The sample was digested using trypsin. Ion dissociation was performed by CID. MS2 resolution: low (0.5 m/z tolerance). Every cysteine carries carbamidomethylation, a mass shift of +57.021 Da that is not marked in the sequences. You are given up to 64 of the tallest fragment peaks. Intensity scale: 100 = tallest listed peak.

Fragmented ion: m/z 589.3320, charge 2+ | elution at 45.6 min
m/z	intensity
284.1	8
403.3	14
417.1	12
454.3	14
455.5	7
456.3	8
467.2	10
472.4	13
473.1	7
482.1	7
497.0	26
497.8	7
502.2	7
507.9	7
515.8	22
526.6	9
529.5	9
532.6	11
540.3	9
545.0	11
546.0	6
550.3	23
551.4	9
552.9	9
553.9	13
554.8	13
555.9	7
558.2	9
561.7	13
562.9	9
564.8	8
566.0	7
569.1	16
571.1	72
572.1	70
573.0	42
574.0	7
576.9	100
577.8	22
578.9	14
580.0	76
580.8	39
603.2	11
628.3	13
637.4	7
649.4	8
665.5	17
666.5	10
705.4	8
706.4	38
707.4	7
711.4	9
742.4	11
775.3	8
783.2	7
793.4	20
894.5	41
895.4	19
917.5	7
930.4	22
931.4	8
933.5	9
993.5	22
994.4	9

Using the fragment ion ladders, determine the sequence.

The precursor m/z of 589.3320 at charge 2+ translates to a neutral mass of 1176.649 Da.

Take water plus a proton (19.018) as the start and read the y series from the C-terminus:
y(n) 403.3: +384.3 = an unresolved gap
y(n) 550.3: +147.0 = F
y(n) 649.4: +99.1 = V
y(n) 706.4: +57.0 = G
y(n) 793.4: +87.0 = S
y(n) 894.5: +101.1 = T
y(n) 993.5: +99.0 = V
Remaining mass between the last y ion and MH+: 184.2 = possibly A + L/I, or P + S

b series, read from the N-terminus, starting from a proton (1.007):
b(n) 284.1: +283.1 = possibly P + W
b(n) 472.4: +188.3 = possibly G + M, or S + T
b(n) 628.3: +155.9 = possibly R, or G + V
b(n) 917.5: +289.2 = possibly C(+57.02) + E
Subtracting water and the last b ion from MH+: 242.1 = possibly E + L/I, or K/Q + N

Across the two ladders, b 917.5 to the complement of y 403.3: 142.1 = a gap consistent with A + A

Combined: {184.2}VTSGVF{142.1}{242.1}. These steps give only the mass of each gap.

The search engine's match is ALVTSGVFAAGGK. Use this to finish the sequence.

184.2 Da is AL, whose residues add up to 184.121.
142.1 Da is AA, whose residues add up to 142.074.
242.1 Da is GGK, whose residues add up to 242.138.
Peptide mass: 1176.650 Da (calculated).

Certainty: 99%
Annotation:
m/z 403.3: y5
m/z 550.3: y6
m/z 649.4: y7
m/z 706.4: y8
m/z 793.4: y9
m/z 894.5: y10
m/z 993.5: y11
m/z 553.9: y12^2
m/z 284.1: b3
m/z 472.4: b5
m/z 628.3: b7
m/z 917.5: b10
m/z 454.3: b5-18
m/z 580.0: precursor-18^2
m/z 551.4: y6 13C
m/z 707.4: y8 13C
m/z 895.4: y10 13C
m/z 994.4: y11 13C